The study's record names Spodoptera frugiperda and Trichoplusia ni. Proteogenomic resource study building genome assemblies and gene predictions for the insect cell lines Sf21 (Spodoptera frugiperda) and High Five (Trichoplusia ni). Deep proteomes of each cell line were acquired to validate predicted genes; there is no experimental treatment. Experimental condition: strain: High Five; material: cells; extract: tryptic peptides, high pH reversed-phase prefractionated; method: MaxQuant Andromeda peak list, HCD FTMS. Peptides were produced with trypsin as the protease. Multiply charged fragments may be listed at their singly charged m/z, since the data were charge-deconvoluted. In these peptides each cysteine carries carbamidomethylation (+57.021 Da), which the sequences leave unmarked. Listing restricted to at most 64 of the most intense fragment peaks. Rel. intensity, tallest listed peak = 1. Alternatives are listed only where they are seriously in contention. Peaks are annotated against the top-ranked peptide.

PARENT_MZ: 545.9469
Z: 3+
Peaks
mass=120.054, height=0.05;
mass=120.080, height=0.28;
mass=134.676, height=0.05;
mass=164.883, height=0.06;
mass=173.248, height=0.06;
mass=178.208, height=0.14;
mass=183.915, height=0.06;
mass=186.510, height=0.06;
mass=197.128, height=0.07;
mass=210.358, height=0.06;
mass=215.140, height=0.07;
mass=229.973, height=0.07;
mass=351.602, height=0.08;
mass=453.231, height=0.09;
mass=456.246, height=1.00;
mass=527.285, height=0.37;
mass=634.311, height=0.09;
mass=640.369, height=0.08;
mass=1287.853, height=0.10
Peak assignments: 456.246 = y4+; 527.285 = y5+ +A; 640.369 = y6+ +L; 634.311 = b5+; 453.231 = b4-H2O+; 215.140 = a2+; 120.080 = imm F
Suggested sequence: EIDLYSQFLAPPDK, probability 90%
Theoretical neutral mass: 1634.8192 Da; Precursor error: -0.2 ppm; Bond coverage: 4 of 13; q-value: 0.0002